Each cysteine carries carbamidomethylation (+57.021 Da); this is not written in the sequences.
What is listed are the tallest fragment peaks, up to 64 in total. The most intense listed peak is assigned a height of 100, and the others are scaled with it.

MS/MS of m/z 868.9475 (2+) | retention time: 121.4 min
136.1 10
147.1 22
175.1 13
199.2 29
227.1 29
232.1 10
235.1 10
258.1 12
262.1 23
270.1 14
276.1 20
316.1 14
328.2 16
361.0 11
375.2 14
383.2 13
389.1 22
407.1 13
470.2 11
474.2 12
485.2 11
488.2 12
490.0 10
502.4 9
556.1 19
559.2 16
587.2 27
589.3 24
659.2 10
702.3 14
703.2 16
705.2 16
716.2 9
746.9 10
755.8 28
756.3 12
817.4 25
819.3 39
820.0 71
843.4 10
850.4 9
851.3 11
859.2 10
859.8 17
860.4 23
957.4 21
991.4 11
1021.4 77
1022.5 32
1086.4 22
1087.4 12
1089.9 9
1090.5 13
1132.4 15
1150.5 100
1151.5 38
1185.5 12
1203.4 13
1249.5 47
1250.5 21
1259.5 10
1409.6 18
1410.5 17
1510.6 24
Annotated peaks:
| m/z | ion |
|---|---|
| 147.1 | y_1 +K |
| 276.1 | y_2 +E |
| 389.1 | y_3 +L |
| 589.3 | y_5 +SL |
| 702.3 | y_6 +L |
| 817.4 | y_7 +D |
| 1021.4 | y_9 +GM[Oxidation] |
| 1150.5 | y_10 +E |
| 1249.5 | y_11 +V |
| 1409.6 | y_12 +C |
| 705.2 | y_12^2 |
| 1510.6 | y_13 +T |
| 755.8 | y_13^2 |
| 227.1 | b_2 +LL |
| 328.2 | b_3 +T |
| 488.2 | b_4 +C |
| 587.2 | b_5 +V |
| 716.2 | b_6 +E |
| 258.1 | y_2-H2O |
| 1132.4 | y_10-H2O |
| 470.2 | b_4-H2O |
| 199.2 | a_2 |
| 502.4 | y_9-H2O^2 or y_4 |
| 859.8 | precursor-H2O^2 |
| 1022.5 | y_9+i |
| 1151.5 | y_10+i |
| 1250.5 | y_11+i |
| 1410.5 | y_12+i |
First choice: LLTCVEGM[Oxidation]DLSLLEK, probability 0.99
Modified residues: oxidation on M8
Formula: C74H129N17O26S2
Matched intensity: 57%
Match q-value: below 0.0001
Protein match: CST complex subunit TEN1 (Ten1, Q9D7K2)
Protein positions: 92-106
Protein's organism: Mus musculus
Precursor neutral mass: 1735.880 Da
Stretches of unproven order: G7-M8, S11-L12

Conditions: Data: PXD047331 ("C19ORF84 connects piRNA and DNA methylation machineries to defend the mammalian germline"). The sample is from Mus musculus. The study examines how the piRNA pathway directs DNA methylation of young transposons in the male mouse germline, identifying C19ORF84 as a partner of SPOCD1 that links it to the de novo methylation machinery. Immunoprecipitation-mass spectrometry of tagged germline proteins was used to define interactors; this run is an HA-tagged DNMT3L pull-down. Enzyme: trypsin. Data were collected with HCD fragmentation on Orbitrap Fusion Lumos. Fragment m/z values are accurate only to about 0.5.